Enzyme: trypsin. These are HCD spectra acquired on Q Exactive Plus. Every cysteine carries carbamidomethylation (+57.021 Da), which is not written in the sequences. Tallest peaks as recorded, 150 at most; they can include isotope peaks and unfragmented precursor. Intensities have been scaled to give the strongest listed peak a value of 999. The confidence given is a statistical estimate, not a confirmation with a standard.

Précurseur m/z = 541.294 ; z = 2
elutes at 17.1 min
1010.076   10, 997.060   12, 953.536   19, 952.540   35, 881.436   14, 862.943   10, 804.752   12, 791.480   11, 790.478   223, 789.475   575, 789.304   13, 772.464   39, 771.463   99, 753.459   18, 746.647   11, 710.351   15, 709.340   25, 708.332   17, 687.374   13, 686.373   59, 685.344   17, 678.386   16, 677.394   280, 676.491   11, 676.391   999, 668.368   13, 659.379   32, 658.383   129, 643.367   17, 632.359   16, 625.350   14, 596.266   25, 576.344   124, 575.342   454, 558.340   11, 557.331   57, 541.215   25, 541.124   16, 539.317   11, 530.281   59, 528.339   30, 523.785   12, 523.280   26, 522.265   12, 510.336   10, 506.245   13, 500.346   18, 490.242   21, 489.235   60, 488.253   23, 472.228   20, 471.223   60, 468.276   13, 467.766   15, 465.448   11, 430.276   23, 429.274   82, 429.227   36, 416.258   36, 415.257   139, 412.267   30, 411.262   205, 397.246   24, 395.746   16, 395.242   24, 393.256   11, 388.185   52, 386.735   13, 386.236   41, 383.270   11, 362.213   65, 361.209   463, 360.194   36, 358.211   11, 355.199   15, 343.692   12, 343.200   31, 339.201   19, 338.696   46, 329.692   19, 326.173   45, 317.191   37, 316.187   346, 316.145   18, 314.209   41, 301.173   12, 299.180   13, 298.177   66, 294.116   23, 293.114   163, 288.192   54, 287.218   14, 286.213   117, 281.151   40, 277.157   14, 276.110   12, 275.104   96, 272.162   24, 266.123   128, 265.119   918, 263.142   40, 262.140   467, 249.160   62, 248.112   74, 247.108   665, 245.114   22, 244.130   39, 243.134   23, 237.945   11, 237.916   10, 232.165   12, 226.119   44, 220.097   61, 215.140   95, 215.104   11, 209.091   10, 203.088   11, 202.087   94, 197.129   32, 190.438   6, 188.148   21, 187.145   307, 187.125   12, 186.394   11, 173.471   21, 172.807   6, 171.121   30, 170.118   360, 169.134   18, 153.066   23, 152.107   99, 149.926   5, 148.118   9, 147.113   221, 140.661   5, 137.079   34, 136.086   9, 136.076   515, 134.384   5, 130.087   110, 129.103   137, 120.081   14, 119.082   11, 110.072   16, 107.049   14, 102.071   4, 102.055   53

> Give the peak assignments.
676.391  y5
265.119  a2
789.475  y6
136.076  Imm-Y
262.140  y2
361.209  y3
575.342  y4
316.187  int TK(+86.04)
187.145  int LT-CO
677.394  y5 M+1
790.478  y6 M+1
147.113  y1
411.262  int LTK(+86.04)-H2O
293.114  b2
415.257  int TK(+86.04)V
129.103  y1-H2O
658.383  y5-H2O
266.123  a2 M+1
576.344  y4 M+1
286.213  int K(+86.04)V-CO
130.087  y1-NH3
771.463  y6-H2O
275.104  b2-H2O
215.140  int LT
429.274  int LTK(+86.04)
298.177  int TK(+86.04)-H2O
362.213  y3 M+1
249.160  int YL-CO
489.235  b4-H2O
530.281  int TK(+86.04)VD
557.331  y4-H2O
288.192  int TK(+86.04)-CO
102.055  a1
388.185  b3-H2O
338.696  y5++
314.209  int K(+86.04)V
386.236  y6-H2O++
263.142  y2 M+1
244.130  y2-H2O
772.464  y6-H2O M+1
317.191  int TK(+86.04) M+1
416.258  int TK(+86.04)V M+1
952.540  y7
137.079  Imm-Y M+1
197.129  int LT-H2O
343.200  y3-H2O
412.267  int LTK(+86.04)-H2O M+1
528.339  int LTK(+86.04)V
395.242  y6++
397.246  int TK(+86.04)V-H2O
430.276  int LTK(+86.04) M+1
294.116  b2 M+1
245.114  y2-NH3
188.148  int LT-CO M+1
490.242  b4-H2O M+1
953.536  y7 M+1
339.201  y5++ M+1
329.692  y5-H2O++
395.746  y6++ M+1
467.766  y7-H2O++
277.157  int YL
287.218  int K(+86.04)V-CO M+1
299.180  int TK(+86.04)-H2O M+1
386.735  y6-H2O++ M+1
276.110  b2-H2O M+1
791.480  y6 M+2
215.104  int VD
148.118  y1 M+1

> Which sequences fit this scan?
EYLTK(+86.04)VDK
Estimated confidence: highly likely, 90%
Competing matches: none found

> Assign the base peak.
The identity of the m/z 676.391 peak is y5: the last 5 residues (TKVDK), charge 1+.